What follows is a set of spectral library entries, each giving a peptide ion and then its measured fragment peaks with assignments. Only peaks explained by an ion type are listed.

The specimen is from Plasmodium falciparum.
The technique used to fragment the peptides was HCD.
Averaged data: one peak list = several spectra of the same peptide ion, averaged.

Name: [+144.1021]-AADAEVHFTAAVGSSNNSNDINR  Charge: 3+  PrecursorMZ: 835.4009
110.072 | 100.0 "Imm-H"
145.109 | 45.5 "tag ion"
175.120 | 30.7 "y1"
228.135 | 21.0 "int. AVG"
289.164 | 11.5 "y2"
402.213 | 11.8 "b3"
402.249 | 18.1 "y3"
419.715 | 40.6 "b7^2+"
493.251 | 11.7 "b8^2+"
534.769 | 14.2 "b9-H2O^2+"
543.774 | 17.1 "b9^2+"
570.289 | 14.8 "b10-H2O^2+"
579.293 | 11.6 "b10^2+"
602.294 | 29.6 "b5"
614.811 | 14.8 "b11^2+"
701.363 | 29.9 "b6"
1177.525 | 17.0 "y11"
P(correct): 0.99

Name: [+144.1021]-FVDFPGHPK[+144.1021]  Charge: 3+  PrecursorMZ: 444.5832
110.071 | 3.3 "Imm-H"
145.109 | 9.5 "tag ion"
235.119 | 1.2 "int. HP"
274.189 | 1.2 "y1-NH3"
291.215 | 30.0 "y1"
292.141 | 1.0 "int. PGH"
292.178 | 3.2 "b1"
370.257 | 10.0 "y2-H2O"
388.268 | 100.0 "y2"
391.246 | 2.3 "b2"
413.738 | 1.8 "y6^2+"
506.273 | 66.1 "b3"
525.326 | 1.6 "y3"
582.349 | 3.3 "y4"
625.348 | 8.3 "a4"
653.342 | 20.0 "b4"
679.401 | 4.5 "y5"
750.396 | 2.9 "b5"
807.417 | 8.5 "b6"
P(correct): 0.99

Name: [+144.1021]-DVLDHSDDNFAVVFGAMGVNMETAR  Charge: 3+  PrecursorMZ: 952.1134
110.071 | 19.2 "Imm-H"
129.102 | 12.6 "int. GV-CO"
145.108 | 14.1 "tag ion"
157.097 | 5.8 "int. GV"
158.092 | 4.9 "y1-NH3"
175.118 | 23.5 "y1"
205.096 | 7.3 "int. FG"
230.077 | 8.5 "int. DN"
260.135 | 9.8 "b1"
276.133 | 6.7 "int. FGA"
347.203 | 13.6 "y3"
359.204 | 7.8 "b2"
362.690 | 6.9 "b5^2+"
463.719 | 11.7 "b7^2+"
472.289 | 8.3 "b3"
476.246 | 4.7 "y4"
512.227 | 5.0 "b8-H2O^2+"
521.234 | 29.6 "b8^2+"
569.249 | 11.1 "b9-H2O^2+"
569.744 | 12.8 "b9-NH3^2+"
578.255 | 100.0 "b9^2+"
587.315 | 26.8 "b4"
607.286 | 6.1 "y5"
642.783 | 10.7 "b10-H2O^2+"
651.790 | 85.0 "b10^2+"
678.301 | 5.7 "b11-H2O^2+"
678.797 | 10.6 "b11-NH3^2+"
687.308 | 67.1 "b11^2+"
721.329 | 13.2 "y6"
724.375 | 8.9 "b5"
736.842 | 11.5 "b12^2+"
820.398 | 6.8 "y7"
877.419 | 32.2 "y8"
1008.459 | 15.2 "y9"
1041.458 | 4.9 "b8"
1079.498 | 8.5 "y10"
1136.518 | 25.6 "y11"
1155.502 | 7.0 "b9"
1283.587 | 17.8 "y12"
1373.608 | 6.1 "b11"
1382.654 | 9.4 "y13"
P(correct): 0.99

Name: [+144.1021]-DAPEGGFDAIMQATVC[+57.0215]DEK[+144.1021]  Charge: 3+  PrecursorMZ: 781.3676
133.043 | 8.7 "Imm-C(cam)"
145.108 | 20.8 "tag ion"
173.129 | 6.8 "int. TV-CO"
200.104 | 6.4 "int. QA"
201.124 | 7.3 "int. TV"
227.104 | 6.6 "int. PE"
245.078 | 4.8 "int. DE"
260.107 | 17.9 "int. MQ"
260.137 | 5.7 "b1"
263.103 | 12.0 "int. FD"
284.125 | 5.7 "int. PEG"
291.216 | 100.0 "y1"
298.141 | 5.1 "int. APE"
320.125 | 7.3 "int. GFD"
331.145 | 5.6 "int. MQA"
331.174 | 13.2 "b2"
377.147 | 12.5 "int. GGFD"
402.248 | 18.7 "y2-H2O"
420.259 | 54.7 "y2"
557.271 | 23.3 "b4"
603.243 | 8.4 "int. PEGGFD"
614.292 | 11.0 "b5"
653.304 | 6.4 "b6-H2O"
671.314 | 33.8 "b6"
695.317 | 48.3 "y4"
794.386 | 18.1 "y5"
895.433 | 27.3 "y6"
933.410 | 54.1 "b8"
966.471 | 20.4 "y7"
976.450 | 4.5 "a9"
1004.446 | 64.6 "b9"
1077.505 | 10.8 "y8-NH3"
1094.531 | 8.6 "y8"
1117.530 | 21.4 "b10"
1225.570 | 8.7 "y9"
1248.571 | 5.3 "b11"
P(correct): 0.99

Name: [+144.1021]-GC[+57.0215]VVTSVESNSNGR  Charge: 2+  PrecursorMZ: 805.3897
145.109 | 11.2 "tag ion"
175.119 | 12.6 "y1"
202.130 | 22.0 "b1"
232.140 | 15.0 "y2"
334.167 | 21.7 "a2"
362.162 | 69.0 "b2"
433.237 | 36.5 "a3"
461.230 | 96.7 "b3"
532.301 | 10.8 "a4"
560.299 | 57.4 "b4"
634.289 | 30.3 "y6"
643.336 | 16.7 "b5-H2O"
730.365 | 10.4 "b6-H2O"
763.331 | 22.2 "y7"
796.378 | 13.3 "precursor-H2O^2+"
796.872 | 15.7 "precursor-NH3^2+"
829.433 | 13.5 "b7-H2O"
862.397 | 18.3 "y8"
949.431 | 44.9 "y9"
1050.481 | 100.0 "y10"
1132.519 | 8.0 "y11-NH3"
1149.551 | 63.4 "y11"
1248.605 | 16.1 "y12"
1408.650 | 11.8 "y13"
P(correct): 0.99